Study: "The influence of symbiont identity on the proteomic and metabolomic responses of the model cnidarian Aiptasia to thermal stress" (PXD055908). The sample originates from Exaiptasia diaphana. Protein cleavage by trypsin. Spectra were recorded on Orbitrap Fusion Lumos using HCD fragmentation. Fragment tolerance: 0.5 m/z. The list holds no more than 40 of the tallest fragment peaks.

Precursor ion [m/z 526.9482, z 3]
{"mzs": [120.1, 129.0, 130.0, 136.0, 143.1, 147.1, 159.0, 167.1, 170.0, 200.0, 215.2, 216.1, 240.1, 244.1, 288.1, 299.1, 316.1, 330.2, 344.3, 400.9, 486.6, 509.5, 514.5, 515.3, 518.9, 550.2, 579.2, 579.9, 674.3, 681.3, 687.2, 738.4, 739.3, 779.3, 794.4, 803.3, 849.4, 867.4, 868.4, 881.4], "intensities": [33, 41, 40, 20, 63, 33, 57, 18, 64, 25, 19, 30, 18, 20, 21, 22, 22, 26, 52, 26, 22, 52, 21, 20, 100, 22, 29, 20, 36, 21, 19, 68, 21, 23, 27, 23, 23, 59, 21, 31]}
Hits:
1) H[+57.0215]LELHLLDEFQK - 15%
2) HLE[+57.0215]LHLLDEFQK - 10%
3) none of these - 75%
Observed mass: 1577.823 Da
Marked peaks for the leading candidate: 120.1 -> immonium F, 129.0 -> y(1)-H2O, 147.1 -> y(1), 167.1 -> a(1), 344.3 -> b(5)++ or y(8)+++, 400.9 -> b(6)++, 550.2 -> b(4), 579.2 -> b(9)++, 687.2 -> b(5), 779.3 -> y(6)